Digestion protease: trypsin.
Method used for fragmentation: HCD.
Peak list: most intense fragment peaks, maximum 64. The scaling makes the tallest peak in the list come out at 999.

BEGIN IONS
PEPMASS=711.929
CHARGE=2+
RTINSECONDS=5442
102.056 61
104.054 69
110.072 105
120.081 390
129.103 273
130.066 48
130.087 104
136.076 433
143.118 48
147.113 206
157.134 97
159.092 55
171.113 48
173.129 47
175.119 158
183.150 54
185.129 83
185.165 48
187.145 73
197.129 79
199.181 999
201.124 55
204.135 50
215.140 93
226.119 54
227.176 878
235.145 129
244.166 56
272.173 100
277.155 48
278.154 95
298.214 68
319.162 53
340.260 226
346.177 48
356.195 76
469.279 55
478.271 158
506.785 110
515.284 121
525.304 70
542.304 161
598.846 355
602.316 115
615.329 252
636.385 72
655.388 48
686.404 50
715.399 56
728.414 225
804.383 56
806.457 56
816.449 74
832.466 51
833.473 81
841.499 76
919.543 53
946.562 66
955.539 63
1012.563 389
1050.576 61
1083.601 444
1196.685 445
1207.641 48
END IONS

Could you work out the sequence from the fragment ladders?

The neutral mass calculated from the precursor m/z 711.929 and charge 2+ is 1421.843 Da.

y series read C-terminus first; origin at water plus a proton (19.018):
y1 147.113: +128.095 = K
y2 278.154: +131.041 = M
y4 478.271: +200.117 = tentatively L/I + S, or T + V, order unknown
y5 615.329: +137.058 = H
y6 728.414: +113.085 = L/I
y7 841.499: +113.085 = L/I
y8 955.539: +114.040 = N
y9 1012.563: +57.024 = G
y10 1083.601: +71.038 = A
y11 1196.685: +113.084 = L/I
The whole peptide (MH+) lies 226.17 above the last y ion, matching a gap consistent with L/I + L/I

Reading from the N-terminal end, the b series starts at a proton (1.007):
b2 227.176: +226.169 = a gap consistent with L/I + L/I
b3 340.260: +113.084 = L/I

These steps get as far as {226.169}LAGNLLH{200.117}MK, leaving the gaps open. L is written for L/I.

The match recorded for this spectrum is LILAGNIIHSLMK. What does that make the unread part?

226.169 = LI (calculated 226.168)
200.117 = SL (calculated 200.116)
Its calculated mass is 1421.843 Da, and the precursor gives 1421.843.

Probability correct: 99%
Identified fragments: 104.054 (imm(M)), 110.072 (imm(H)), 129.103 (y1-H2O), 130.087 (y1-NH3), 147.113 (y1), 157.134 (LA-CO internal), 173.129 (SL-CO internal), 185.129 (LA internal), 199.181 (a2), 201.124 (SL internal), 227.176 (b2), 278.154 (y2), 298.214 (ILA internal), 340.260 (b3), 356.195 (y6-NH3 2+), 478.271 (y4), 506.785 (y9 2+), 542.304 (y10 2+), 598.846 (y11 2+), 615.329 (y5), 655.388 (y12 2+), 728.414 (y6), 841.499 (y7), 955.539 (y8), 1012.563 (y9), 1083.601 (y10), 1196.685 (y11)